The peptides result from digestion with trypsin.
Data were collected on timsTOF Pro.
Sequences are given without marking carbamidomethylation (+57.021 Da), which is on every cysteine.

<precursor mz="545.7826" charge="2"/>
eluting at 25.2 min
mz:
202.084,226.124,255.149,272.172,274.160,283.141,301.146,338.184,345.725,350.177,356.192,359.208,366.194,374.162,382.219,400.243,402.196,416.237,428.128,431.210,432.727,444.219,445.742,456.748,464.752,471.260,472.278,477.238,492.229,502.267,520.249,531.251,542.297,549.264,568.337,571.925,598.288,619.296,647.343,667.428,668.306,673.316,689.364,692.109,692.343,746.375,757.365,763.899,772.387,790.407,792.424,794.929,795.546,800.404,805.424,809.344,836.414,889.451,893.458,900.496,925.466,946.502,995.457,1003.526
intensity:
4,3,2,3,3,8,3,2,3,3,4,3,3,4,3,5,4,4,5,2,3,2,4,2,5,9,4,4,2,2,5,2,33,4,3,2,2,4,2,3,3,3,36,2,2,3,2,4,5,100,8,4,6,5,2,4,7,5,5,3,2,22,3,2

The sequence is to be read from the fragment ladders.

The precursor ion at m/z 545.7826 carries charge 2+, so its neutral mass is 1089.551 Da.

Starting from water plus a proton (19.018), the y series reads from the C-terminus:
y2 272.172: +253.154 = possibly P + R (order not shown)
y4 471.260: +199.088 = possibly A + Q (order not shown)
y5 542.297: +71.037 = A
y6 689.364: +147.067 = F
y7 790.407: +101.043 = T
y(n) 946.502: +156.095 = possibly R, or G + V (order not shown)
y(n) 1003.526: +57.024 = G
Subtract the last y ion from the whole peptide (MH+): 87.03 = S

b ladder (N-terminus first), start = proton (1.007):
b(n) 202.084: +201.077 = possibly N + S (order not shown)
b(n) 301.146: +99.062 = V
b(n) 402.196: +101.050 = T
b(n) 549.264: +147.068 = F

Between the cleavages of b 202.084 and y 946.502, by the precursor mass: 57.02 = G

These singly charged ions give only part of the sequence: SGGVTFA[199.088 Da][253.154 Da].

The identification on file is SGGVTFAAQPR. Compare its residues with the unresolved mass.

199.088 = AQ (calculated 199.096)
253.154 = PR (calculated 253.154)
The peptide's calculated mass is 1089.557 Da.

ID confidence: very strong, 99%
Fragment annotation: {"b3": 202.08, "y2-NH3": 255.15, "y2": 272.17, "b4-H2O": 283.14, "b4": 301.15, "y3-H2O": 382.22, "b5": 402.20, "y9-H2O++": 464.75, "y4": 471.26, "y10++": 502.27, "b6-H2O": 531.25, "y5": 542.30, "b6": 549.26, "b8-H2O": 673.32, "y6": 689.36, "y7": 790.41, "y9": 946.50, "y10": 1003.53}